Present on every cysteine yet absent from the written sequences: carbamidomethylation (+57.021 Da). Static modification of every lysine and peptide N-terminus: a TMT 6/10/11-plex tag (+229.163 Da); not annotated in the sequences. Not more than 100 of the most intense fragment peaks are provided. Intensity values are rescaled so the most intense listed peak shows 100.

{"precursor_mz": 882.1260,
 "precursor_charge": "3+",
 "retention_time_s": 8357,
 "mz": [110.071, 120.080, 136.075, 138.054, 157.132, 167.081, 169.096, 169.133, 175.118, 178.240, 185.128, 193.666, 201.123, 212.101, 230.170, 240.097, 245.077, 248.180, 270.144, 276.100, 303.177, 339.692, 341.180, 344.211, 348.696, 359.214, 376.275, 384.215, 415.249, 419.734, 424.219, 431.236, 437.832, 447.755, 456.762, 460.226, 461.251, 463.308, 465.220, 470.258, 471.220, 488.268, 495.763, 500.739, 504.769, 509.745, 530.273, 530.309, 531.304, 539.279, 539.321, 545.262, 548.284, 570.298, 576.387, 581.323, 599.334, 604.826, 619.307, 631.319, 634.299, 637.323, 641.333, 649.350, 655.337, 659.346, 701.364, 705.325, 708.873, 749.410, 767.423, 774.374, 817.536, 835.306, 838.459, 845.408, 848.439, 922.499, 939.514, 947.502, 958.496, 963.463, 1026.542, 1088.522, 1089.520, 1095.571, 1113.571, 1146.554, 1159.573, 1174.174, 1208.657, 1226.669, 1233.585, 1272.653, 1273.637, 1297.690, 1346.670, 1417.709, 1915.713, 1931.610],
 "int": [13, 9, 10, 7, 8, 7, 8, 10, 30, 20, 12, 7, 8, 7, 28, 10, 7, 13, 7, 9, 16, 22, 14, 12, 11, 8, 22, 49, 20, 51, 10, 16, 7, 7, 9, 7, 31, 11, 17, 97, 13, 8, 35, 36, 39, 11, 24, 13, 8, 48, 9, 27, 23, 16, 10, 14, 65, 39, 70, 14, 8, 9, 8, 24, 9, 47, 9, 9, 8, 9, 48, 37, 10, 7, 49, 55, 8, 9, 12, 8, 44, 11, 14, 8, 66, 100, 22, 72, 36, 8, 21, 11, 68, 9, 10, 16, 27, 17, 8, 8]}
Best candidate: NAPSPAATSSLAISGMIADEVQQR selected as M+1 [90%]
Modifications: only the fixed ones
Intensity explained: 39%
Order not fixed by the main ion series: P3-S4, P5-A6, G15-M16
Ions assigned: 157.132: internal LA-CO, 169.096: internal AP, 175.118: y(1)+, 185.128: internal LA, 201.123: internal SL, 230.170: whole tag, 245.077: internal DE, 276.100: internal SGM, 303.177: y(2)+, 341.180: internal PAAT, 344.211: b(1)+, 415.249: b(2)+, 424.219: internal PSPAA, 431.236: y(3)+, 530.309: y(4)+, 531.304: y(4)+ 13C, 581.323: b(4)-H2O+, 599.334: b(4)+, 641.333: y(5)-H2O+, 659.346: y(5)+, 749.410: b(6)-H2O+, 767.423: b(6)+, 774.374: y(6)+, 838.459: b(7)+, 845.408: y(7)+, 939.514: b(8)+, 958.496: y(8)+, 1026.542: b(9)+, 1113.571: b(10)+, 1146.554: y(10)+, 1233.585: y(11)+, 1297.690: b(12)+, 1346.670: y(12)+, 1417.709: y(13)+

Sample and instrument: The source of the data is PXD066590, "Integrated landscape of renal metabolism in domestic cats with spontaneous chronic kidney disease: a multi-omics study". Organism of origin: Felis catus. Recorded for this sample: material: kidney cortex. The protease used was trypsin. The peptides were measured on Orbitrap Fusion Lumos.